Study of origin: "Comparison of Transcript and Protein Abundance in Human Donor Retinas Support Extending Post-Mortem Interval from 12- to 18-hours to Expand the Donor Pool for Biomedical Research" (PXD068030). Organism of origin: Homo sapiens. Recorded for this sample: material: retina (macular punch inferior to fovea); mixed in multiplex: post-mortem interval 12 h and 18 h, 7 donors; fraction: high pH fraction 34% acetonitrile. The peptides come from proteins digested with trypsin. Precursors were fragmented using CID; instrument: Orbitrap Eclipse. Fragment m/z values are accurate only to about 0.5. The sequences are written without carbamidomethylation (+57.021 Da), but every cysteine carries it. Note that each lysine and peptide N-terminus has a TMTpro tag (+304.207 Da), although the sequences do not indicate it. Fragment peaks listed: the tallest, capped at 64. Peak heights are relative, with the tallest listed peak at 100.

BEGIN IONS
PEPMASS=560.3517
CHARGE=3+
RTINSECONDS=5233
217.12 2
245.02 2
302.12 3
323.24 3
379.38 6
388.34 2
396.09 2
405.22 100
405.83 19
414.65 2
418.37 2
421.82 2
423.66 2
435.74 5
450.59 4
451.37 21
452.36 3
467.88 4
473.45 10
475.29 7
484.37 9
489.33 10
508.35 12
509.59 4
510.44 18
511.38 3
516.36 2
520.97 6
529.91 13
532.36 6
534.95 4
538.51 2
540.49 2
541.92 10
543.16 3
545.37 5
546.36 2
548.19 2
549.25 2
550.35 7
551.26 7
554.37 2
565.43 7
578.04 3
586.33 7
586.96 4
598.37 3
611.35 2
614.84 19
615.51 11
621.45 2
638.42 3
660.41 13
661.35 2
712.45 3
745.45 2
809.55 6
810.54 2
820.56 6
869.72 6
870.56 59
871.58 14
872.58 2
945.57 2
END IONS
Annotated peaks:
- y1 +K, 451.37
- y2 +G, 508.35
- y3 +G, 565.43
- y4 +F, 712.45
- y5 +P, 809.55
- y5++, 405.22
- y7++ +PL, 510.44
- b1 +I, 418.37
- b3 +EI, 660.41
- b5 +PL, 870.56
- b6++ +P, 484.37
- b9++ +FGG, 614.84
- y1 13C, 452.36
- b3 13C, 661.35
- y5 13C, 810.54
- b5 13C, 871.58
Call: IEIPLPFGGK (prob. 99%)
Mods: only the fixed ones
Error: +1.1 ppm
Source protein: Apolipoprotein B-100 (APOB, P04114)
Location: 1296-1305
Measured neutral mass: 1678.033 Da